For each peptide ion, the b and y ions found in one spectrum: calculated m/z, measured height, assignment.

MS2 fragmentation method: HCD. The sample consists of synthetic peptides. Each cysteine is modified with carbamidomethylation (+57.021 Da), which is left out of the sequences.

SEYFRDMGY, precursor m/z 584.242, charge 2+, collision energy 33
182.081	294	y1
217.082	342	b2
239.103	139	y2
380.145	34	b3
641.271	157	y5
788.340	563	y6
798.342	185	b6
929.382	100	b7
951.403	999	y7
986.404	176	b8
1080.446	30	y8

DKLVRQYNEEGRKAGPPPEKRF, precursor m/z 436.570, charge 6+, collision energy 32
166.086	697	y1
244.129	174	b2
306.695	94	b5^2
322.187	132	y2
338.692	143	y5^2
357.213	161	b3
370.724	180	b6^2
387.219	440	y6^2
435.745	183	y7^2
447.258	320	y12^3
450.282	374	y3
452.256	217	b7^2
464.256	124	y8^2
490.272	339	y13^3
499.775	82	y9^2
509.277	82	b8^2
533.286	285	y14^3
573.799	115	b9^2
579.325	271	y4
676.378	999	y5
773.430	572	y6

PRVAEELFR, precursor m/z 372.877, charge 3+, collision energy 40
127.584	37	b2^2
175.119	794	y1
177.118	84	b3^2
212.637	67	b4^2
254.161	999	b2
277.158	43	b5^2
322.187	768	y2
353.230	265	b3
424.267	382	b4
435.271	470	y3
553.309	405	b5
564.314	258	y4
682.352	134	b6
693.357	50	y5

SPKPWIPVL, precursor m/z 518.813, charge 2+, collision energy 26
132.102	80	y1
185.092	10	b2
231.170	23	y2
298.663	3	b5^2
313.187	27	b3
328.223	489	y3
355.205	39	b6^2
403.732	313	b7^2
410.240	4	b4
441.307	9	y4
453.266	81	b8^2
475.297	7	y8^2
596.319	40	b5
709.403	999	b6
724.439	6	y6
806.456	4	b7
852.534	10	y7
905.524	128	b8

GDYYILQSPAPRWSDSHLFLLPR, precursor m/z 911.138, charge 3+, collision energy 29
175.119	29	y1
272.172	27	y2
336.119	408	b3
448.279	16	y7^2
491.795	29	y8^2
498.340	27	y4
499.182	269	b4
612.266	210	b5
645.408	82	y5
725.350	90	b6
758.492	32	y6
812.441	120	y13^2
847.960	25	y14^2
853.409	39	b7
896.486	575	y15^2
940.002	715	y16^2
982.583	106	y8
987.461	24	b17^2
1004.032	627	y17^2
1060.574	999	y18^2
1117.116	469	y19^2
1174.079	15	b20^2
1184.642	16	y10
1198.647	169	y20^2

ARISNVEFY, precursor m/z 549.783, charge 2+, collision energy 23
182.081	545	y1
228.146	12	b2
271.656	2	b5^2
321.190	41	b6^2
329.150	688	y2
341.230	7	b3
385.711	189	b7^2
428.262	12	b4
458.192	33	y3
459.246	129	b8^2
542.305	54	b5
557.261	7	y4
641.373	213	b6
770.416	999	b7
871.420	3	y7
917.484	438	b8